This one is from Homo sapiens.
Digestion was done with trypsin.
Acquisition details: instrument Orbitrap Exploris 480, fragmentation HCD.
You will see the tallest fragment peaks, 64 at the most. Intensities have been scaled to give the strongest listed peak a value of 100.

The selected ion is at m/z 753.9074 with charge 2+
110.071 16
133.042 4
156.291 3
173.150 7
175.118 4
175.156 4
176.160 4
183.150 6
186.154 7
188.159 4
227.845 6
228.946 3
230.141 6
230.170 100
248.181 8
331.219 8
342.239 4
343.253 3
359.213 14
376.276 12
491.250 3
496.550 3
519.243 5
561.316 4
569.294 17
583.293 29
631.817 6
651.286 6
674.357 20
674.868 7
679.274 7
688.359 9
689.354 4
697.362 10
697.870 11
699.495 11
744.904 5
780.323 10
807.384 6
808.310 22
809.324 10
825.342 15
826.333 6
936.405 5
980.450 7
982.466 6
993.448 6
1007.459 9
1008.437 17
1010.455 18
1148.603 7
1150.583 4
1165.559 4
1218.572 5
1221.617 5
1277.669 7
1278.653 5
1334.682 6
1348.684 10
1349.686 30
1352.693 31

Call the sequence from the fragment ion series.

The precursor is at m/z 753.9074, its charge is 2+, and its neutral mass is 1505.800 Da.

The y ions, taken from the C-terminus, build up from water plus a proton (19.018):
y ion 342.239: +323.221 = an unread stretch
y ion 699.495: +357.256 = K(+229.16)
y ion 1148.603: +449.108 = an unread stretch
Difference between MH+ and the last y ion: 358.20 = E with the terminal +229.16

b ions read from the N-terminal end; the starting point is a proton (1.007):
b1 359.213: +358.206 = E with the terminal +229.16
b2 519.243: +160.030 = C(+57.02)
b3 679.274: +160.031 = C(+57.02)
b4 808.310: +129.036 = E

Sequence with mass gaps: [+229.1629]-EC[+57.0215]C[+57.0215]EK[+229.1629](323.221 Da).

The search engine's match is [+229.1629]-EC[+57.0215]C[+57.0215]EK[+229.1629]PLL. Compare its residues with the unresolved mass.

PLL accounts for the 323.221 gap (calc. 323.221).
Peptide mass: 1505.799 Da (calculated).

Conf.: very high, 99%
Fragment matches: 342.24: y3, 699.50: y4, 1148.60: y7, 359.21: b1, 519.24: b2, 679.27: b3, 808.31: b4, 583.29: b5^2, 631.82: b6^2, 688.36: b7^2, 331.22: a1, 491.25: a2, 651.29: a3, 780.32: a4, 744.90: p-H2O^2, 133.04: imm C(cam), 230.17: whole tag